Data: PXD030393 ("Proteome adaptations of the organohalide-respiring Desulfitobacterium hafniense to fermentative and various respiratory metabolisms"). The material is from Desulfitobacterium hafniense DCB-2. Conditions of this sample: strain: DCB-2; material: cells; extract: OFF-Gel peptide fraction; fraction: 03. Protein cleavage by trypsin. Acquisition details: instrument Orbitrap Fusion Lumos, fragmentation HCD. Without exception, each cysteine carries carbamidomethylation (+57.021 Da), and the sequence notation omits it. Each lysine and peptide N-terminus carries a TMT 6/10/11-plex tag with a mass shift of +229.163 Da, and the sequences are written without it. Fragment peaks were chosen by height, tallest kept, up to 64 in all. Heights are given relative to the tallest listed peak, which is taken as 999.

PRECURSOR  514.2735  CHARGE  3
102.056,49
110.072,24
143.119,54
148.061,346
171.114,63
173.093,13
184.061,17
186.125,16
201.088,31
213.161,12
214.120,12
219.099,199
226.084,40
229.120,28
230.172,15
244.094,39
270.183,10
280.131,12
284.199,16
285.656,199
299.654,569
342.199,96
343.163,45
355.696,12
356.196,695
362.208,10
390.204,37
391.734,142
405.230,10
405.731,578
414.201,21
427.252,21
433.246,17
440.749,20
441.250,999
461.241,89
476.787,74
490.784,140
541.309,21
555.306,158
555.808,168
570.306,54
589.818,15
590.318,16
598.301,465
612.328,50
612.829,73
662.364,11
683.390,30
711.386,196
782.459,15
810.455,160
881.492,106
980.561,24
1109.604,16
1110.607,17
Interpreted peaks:
ion	m/z
E immonium	102.056
H immonium	110.072
int. VA-CO	143.119
y1	148.061
int. VA	171.114
int. NV-CO	186.125
y2-H2O	201.088
int. LV	213.161
int. NV	214.120
y2	219.099
int. EN-H2O	226.084
int. VE	229.120
tag ion	230.172
int. EN	244.094
int. VAV	270.183
int. LVA	284.199
b3^2+	299.654
int. VEN	343.163
b4^2+	356.196
a1	362.208
b1	390.204
b5^2+	405.731
y4-H2O	414.201
a2	433.246
b6^2+	441.250
b2	461.241
b7^2+	490.784
b8^2+	555.306
b8^2+ iso1	555.808
a3	570.306
b3	598.301
b9^2+	612.328
b9^2+ iso1	612.829
a4	683.390
b4	711.386
a5	782.459
b5	810.455
b6	881.492
b7	980.561
b8	1109.604
b8 iso1	1110.607
ID: CAHLVAVENVAE
How sure: 0.99
Modified residues: only the fixed ones; Chemical formula: C63[13C]4H110N17[15N]O21S; Error: +4.4 ppm; Matched intensity: 89%; Organism: Desulfitobacterium hafniense